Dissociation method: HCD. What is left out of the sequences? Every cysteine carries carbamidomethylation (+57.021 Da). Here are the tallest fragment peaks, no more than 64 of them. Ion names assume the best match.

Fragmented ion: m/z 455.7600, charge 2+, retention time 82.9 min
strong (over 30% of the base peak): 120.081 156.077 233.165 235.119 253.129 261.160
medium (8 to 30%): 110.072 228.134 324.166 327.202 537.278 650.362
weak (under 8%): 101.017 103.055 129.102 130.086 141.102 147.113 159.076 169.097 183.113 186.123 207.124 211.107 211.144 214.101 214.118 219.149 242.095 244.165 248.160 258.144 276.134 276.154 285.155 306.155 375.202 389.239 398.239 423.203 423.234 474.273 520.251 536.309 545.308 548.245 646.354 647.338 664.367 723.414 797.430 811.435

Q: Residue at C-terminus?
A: Histidine, H.

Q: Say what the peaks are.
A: 156.08 is y1 +H, 253.13 is y2 +P, 324.17 is y3 +A, 423.23 is y4 +V, 537.28 is y5 +N, 650.36 is y6 +I, 797.43 is y7 +F, 261.16 is b2 +LF, 235.12 is y2-H2O, 306.16 is y3-H2O, 520.25 is y5-NH3, 233.17 is a2, 141.10 is int. AP-CO, 169.10 is int. AP, 186.12 is int. NV-CO, 214.12 is int. NV, 228.13 is int. IN, 285.16 is int. NVA, 327.20 is int. INV, 375.20 is int. FIN, 398.24 is int. INVA, 474.27 is int. FINV, 110.07 is immonium H, 120.08 is immonium F

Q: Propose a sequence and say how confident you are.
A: LFINVAPH (0.99)